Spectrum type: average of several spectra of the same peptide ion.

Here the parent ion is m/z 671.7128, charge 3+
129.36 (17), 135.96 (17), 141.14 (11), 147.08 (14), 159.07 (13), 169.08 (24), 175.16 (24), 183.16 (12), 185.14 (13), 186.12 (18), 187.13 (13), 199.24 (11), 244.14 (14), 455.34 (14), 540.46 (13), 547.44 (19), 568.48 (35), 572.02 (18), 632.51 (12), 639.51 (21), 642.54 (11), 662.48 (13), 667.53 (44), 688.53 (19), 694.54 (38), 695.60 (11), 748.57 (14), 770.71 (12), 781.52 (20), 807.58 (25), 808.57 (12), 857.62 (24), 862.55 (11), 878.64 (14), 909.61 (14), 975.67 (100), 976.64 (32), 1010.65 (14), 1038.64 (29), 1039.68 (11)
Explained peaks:
- y1, 175.16
- y5, 547.44
- y6, 694.54
- y7, 807.58
- y8, 878.64
- y9, 975.67
- b4, 455.34
- b6, 667.53
- b7, 781.52
- b8, 909.61
- b9, 1038.64
- a5, 540.46
- a6, 639.51
- b5 or b10^2, 568.48
- y6 isotope, 695.60
- y9 isotope, 976.64
- b9 isotope, 1039.68
Candidate sequences:
  RQIGLVNQEPALFATSIR (near certain, 99%)
Modified residues: none
Calculated mass: 2012.1167 Da
Share of listed intensity explained: 58%

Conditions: Species of origin: Zea mays. Note that fragmentation was by HCD. Low-resolution MS/MS; allow 0.5 m/z on fragment masses.